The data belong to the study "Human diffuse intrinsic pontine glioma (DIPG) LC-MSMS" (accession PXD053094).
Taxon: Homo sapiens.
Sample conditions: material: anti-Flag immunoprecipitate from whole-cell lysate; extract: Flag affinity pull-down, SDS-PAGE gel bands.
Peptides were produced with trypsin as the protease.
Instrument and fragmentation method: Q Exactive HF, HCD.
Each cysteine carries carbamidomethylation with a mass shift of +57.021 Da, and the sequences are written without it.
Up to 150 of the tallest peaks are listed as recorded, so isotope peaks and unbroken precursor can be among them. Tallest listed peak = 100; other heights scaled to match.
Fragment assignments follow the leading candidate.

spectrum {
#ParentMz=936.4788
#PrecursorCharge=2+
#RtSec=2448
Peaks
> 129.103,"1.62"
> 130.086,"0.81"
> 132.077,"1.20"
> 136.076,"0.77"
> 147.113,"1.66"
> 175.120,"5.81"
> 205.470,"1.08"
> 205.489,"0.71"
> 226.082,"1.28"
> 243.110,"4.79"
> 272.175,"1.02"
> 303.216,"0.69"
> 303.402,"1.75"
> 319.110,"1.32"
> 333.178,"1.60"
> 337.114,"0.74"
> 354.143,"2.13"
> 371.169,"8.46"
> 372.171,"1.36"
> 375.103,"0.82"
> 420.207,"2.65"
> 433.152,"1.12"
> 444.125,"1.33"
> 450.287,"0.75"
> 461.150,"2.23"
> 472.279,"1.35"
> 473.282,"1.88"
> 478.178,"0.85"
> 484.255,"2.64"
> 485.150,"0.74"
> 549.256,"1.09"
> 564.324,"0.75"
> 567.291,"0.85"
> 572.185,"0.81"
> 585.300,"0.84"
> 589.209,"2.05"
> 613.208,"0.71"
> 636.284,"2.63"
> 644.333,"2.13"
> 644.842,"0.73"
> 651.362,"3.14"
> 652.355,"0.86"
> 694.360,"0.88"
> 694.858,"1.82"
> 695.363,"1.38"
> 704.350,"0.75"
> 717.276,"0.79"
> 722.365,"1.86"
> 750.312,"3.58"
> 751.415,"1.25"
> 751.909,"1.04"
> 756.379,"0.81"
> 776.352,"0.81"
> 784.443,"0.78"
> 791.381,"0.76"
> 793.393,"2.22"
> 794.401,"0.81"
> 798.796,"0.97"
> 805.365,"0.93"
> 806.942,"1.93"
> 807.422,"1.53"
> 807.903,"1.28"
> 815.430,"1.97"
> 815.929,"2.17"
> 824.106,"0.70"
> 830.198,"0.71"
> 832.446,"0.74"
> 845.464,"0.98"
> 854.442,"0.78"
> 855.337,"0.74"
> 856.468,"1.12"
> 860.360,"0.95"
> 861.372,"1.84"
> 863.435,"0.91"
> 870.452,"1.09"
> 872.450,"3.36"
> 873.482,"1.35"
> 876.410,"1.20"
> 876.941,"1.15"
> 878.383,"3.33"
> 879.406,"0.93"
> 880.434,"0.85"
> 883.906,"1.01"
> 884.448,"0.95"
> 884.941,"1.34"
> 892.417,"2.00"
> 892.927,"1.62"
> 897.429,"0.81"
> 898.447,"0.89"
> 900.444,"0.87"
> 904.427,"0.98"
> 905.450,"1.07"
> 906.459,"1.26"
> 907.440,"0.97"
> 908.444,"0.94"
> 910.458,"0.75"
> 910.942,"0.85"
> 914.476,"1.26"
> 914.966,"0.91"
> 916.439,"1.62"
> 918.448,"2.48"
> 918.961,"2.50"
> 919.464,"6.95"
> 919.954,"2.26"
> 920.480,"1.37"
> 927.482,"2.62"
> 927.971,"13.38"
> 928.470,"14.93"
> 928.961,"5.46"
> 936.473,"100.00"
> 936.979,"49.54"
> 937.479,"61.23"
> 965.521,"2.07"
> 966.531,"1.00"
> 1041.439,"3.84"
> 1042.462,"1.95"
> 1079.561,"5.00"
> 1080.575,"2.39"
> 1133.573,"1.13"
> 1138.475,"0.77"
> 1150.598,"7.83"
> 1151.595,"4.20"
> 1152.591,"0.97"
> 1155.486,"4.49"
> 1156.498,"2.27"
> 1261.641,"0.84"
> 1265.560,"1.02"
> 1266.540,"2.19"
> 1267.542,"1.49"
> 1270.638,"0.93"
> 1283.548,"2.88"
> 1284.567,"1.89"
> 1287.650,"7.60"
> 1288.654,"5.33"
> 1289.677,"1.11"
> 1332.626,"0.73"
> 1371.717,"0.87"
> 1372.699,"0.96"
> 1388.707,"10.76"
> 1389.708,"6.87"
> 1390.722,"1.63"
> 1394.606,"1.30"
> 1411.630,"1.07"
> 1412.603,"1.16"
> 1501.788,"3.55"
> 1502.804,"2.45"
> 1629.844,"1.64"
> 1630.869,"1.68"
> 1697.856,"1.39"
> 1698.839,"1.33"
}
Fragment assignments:
175.120	y1+ +R
303.216	y2+ +K
450.287	y3+ +F
564.324	y4+ +N
651.362	y5+ +S
965.521	y8+ +NTV
1079.561	y9+ +N
1150.598	y10+ +A
1287.650	y11+ +H
644.333	y11++
1388.707	y12+ +T
694.858	y12++
1501.788	y13+ +I
1629.844	y14+ +Q
815.430	y14++
243.110	b2+ +NQ
371.169	b3+ +Q
484.255	b4+ +I
585.300	b5+ +T
722.365	b6+ +H
793.393	b7+ +A
907.440	b8+ +N
1697.856	b15+
1133.573	y10-NH3+
1270.638	y11-NH3+
870.452	y15-H2O++
226.082	b2-NH3+
354.143	b3-NH3+
567.291	b5-H2O+
704.350	b6-H2O+
694.360	a6+
927.482	precursor-H2O++
927.971	precursor-NH3++
372.171	b3+ 13C
695.363	y12++ 13C
794.401	b7+ 13C
815.929	y14++ 13C
908.444	b8+ 13C
928.470	precursor-NH3++ 13C
966.531	y8+ 13C
1151.595	y10+ 13C
1152.591	y10+ 13C2
1288.654	y11+ 13C
1389.708	y12+ 13C
1390.722	y12+ 13C2
1502.804	y13+ 13C
Suggested sequence: NQQITHANNTVSNFKR
ID confidence: confident
Mods: none
Chemical formula: C78H126N28O26
Error: +1.7 ppm
Intensity explained: 29%